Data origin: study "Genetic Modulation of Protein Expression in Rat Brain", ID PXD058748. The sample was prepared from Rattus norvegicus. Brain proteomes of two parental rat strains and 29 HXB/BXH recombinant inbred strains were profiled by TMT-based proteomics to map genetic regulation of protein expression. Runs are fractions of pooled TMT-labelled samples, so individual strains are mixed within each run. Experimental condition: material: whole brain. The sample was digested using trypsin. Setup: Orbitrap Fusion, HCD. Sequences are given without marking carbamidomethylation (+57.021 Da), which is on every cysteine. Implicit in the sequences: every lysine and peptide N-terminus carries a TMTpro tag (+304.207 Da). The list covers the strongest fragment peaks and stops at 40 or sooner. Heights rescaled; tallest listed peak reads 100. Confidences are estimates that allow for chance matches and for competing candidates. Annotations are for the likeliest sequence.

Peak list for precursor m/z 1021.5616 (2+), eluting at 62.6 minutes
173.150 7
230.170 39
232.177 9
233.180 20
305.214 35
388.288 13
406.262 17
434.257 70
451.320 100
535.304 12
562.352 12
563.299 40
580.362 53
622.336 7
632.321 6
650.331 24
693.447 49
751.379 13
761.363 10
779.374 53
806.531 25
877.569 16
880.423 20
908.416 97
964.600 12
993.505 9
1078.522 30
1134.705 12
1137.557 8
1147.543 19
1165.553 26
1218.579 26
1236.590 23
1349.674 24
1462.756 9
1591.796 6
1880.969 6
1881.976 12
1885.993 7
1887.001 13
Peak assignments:
y1 451.320
b5 908.416
b1 434.257
y2 580.362
b4 779.374
y3 693.447
b2 563.299
intact tag 305.214
b7 1078.522
b8 1165.553
b9-H2O 1218.579
y4 806.531
b3 650.331
b10 1349.674
b9 1236.590
a5 880.423
b8-H2O 1147.543
a1 406.262
y5 877.569
a4 751.379
y8 1134.705
y6 964.600
a2 535.304
y2-H2O 562.352
b4-H2O 761.363
b11 1462.756
a8 1137.557
a3 622.336
b3-H2O 632.321
b12 1591.796
Top hit: EESEELGSALLEK (very high)
Molecular formula: C76[13C]14H150N16[15N]4O32
Precursor mass error: +0.5 ppm
Matched intensity: 86%
Backbone bonds with an ion: 11 of 12
Organism: Rattus norvegicus
Observed mass: 2041.109 Da